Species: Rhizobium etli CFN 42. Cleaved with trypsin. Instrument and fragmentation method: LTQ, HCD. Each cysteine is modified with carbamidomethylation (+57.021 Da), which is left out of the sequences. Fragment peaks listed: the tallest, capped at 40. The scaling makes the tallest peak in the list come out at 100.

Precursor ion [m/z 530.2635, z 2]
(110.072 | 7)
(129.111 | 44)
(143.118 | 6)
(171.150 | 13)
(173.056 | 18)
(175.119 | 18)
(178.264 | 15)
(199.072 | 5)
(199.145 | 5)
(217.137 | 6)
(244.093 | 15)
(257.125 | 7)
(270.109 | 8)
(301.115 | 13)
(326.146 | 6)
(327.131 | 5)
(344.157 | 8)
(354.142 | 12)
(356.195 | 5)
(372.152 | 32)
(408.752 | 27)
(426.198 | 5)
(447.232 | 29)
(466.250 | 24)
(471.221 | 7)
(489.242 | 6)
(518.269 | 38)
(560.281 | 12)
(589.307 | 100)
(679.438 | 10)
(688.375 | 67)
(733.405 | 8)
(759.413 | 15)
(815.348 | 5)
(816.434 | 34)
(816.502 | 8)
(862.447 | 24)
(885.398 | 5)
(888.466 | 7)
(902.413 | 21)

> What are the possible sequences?
1) DGAGAVAAGTGGR (confidence 99%)

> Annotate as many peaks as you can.
b2 (173.06) | y1 (175.12) | b3 (244.09) | int(GAGA) (257.13) | b4 (301.12) | a5 (344.16) | b5-H2O (354.14) | b5 (372.15) | y5 (447.23) | b6 (471.22) | y6 (518.27) | y7 (589.31) | y8 (688.38) | y9 (759.41) | y10 (816.43)

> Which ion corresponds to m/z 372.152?
Ion: b5. m/z: 372.152. Corresponds to the first 5 residues (DGAGA), charge 1+.